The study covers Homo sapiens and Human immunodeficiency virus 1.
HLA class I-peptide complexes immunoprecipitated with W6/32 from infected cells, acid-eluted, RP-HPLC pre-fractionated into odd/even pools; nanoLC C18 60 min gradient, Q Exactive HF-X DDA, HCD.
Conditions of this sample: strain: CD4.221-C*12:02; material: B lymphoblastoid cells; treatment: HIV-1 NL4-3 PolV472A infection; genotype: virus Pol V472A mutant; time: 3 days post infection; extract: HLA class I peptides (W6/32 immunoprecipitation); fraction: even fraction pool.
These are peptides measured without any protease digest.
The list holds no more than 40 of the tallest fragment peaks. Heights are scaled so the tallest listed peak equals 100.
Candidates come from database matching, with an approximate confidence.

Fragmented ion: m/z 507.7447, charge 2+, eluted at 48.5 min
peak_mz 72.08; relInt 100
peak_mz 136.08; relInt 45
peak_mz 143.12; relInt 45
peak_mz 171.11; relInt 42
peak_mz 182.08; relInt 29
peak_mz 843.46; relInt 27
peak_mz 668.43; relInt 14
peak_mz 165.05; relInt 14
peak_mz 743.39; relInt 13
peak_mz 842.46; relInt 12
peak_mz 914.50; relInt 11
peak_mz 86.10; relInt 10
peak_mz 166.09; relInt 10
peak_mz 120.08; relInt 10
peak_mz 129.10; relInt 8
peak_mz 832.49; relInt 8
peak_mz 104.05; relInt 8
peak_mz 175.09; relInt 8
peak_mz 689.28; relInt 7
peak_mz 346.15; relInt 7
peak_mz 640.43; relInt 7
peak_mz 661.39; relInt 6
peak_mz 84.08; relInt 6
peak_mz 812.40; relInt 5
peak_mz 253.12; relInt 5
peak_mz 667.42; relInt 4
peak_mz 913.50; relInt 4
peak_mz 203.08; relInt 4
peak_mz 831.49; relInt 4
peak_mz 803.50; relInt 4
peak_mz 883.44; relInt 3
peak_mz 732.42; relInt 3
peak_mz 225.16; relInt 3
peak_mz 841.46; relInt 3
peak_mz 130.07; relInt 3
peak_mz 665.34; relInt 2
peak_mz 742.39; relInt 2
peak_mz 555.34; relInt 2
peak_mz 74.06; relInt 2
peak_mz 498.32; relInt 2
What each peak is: Imm-M at 104.05, Imm-F at 120.08, y1 at 166.09, a2 at 175.09, b2 at 203.08, y2 at 253.12, y6 at 665.34, y7 at 812.40, y8 at 883.44
Top candidate: MAFNRAASF (prob. 0.90)
Molecular formula: C45H67N13O12S
Theoretical neutral mass: 1013.4753 Da
Precursor mass error: -0.4 ppm
Cleavages seen: 5 of 8
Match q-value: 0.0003
Source protein: Protein timeless homolog (TIMELESS, Q9UNS1)
Position in protein: 386-394
Taxon: Homo sapiens